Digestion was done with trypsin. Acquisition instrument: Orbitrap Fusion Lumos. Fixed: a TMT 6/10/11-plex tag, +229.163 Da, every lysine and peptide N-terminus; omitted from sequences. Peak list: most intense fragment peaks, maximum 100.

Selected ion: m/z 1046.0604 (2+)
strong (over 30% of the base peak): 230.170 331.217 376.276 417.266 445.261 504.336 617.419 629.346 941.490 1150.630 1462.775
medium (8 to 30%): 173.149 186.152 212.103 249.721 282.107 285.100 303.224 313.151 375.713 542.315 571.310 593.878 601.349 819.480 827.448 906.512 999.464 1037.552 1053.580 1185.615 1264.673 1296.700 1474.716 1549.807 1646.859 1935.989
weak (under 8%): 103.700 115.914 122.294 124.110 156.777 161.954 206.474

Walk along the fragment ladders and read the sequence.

Precursor m/z 1046.0604 at 2+ works out to 2090.106 Da neutral mass.

y-ion series, C-terminus onward, starting at 19.018 (water plus a proton):
y1 376.276: +357.258 = K(+229.16)
y2 504.336: +128.060 = Q
y3 617.419: +113.083 = L/I
y5 819.480: +202.061 = a gap consistent with A + M, or C + V, or D + S
y6 906.512: +87.032 = S
y7 1053.580: +147.068 = F
y8 1150.630: +97.050 = P
y9 1264.673: +114.043 = N
y11 1462.775: +198.102 = a gap consistent with P + T
y12 1549.807: +87.032 = S
y13 1646.859: +97.052 = P
Taking the last y ion from MH+ leaves 444.25 = a gap consistent with N + T, or Q + S, after taking off the terminal +229.16

The b ladder begins at 1.007 (a proton) and is read from the N-terminus:
b1 331.217: +330.210 = T with the terminal +229.16
b2 445.261: +114.044 = N
b3 542.315: +97.054 = P
b4 629.346: +87.031 = S
b6 827.448: +198.102 = a gap consistent with P + T
b7 941.490: +114.042 = N
b9 1185.615: +244.125 = a gap consistent with F + P, or L/I + M
b? 1474.716: +289.101 = a gap consistent with C + W
Gap between the last b ion and the whole peptide (MH+, less water): 598.39 = residues left unassigned

The steps fix TNPS[198.102]NPFS[202.061]LQK, where a mass stands for residues that they leave open. I and L are not distinguished.

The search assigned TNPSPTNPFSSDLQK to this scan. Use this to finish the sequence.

Gap 198.102 -> PT (198.100)
Gap 202.061 -> SD (202.059)
The peptide's calculated mass is 2090.105 Da.

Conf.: 0.99
Labelled peaks: 376.276 -> y1 +K, 504.336 -> y2 +Q, 617.419 -> y3 +L, 819.480 -> y5 +SD, 906.512 -> y6 +S, 1053.580 -> y7 +F, 1150.630 -> y8 +P, 1264.673 -> y9 +N, 1462.775 -> y11 +PT, 1549.807 -> y12 +S, 1646.859 -> y13 +P, 331.217 -> b1 +T, 445.261 -> b2 +N, 542.315 -> b3 +P, 629.346 -> b4 +S, 827.448 -> b6 +PT, 941.490 -> b7 +N, 1185.615 -> b9 +PF, 1474.716 -> b12 +SSD, 303.224 -> a1, 417.266 -> a2, 601.349 -> a4, 1037.552 -> precursor-NH3++, 212.103 -> internal-NP, 313.151 -> internal-PTN, 230.170 -> tag ion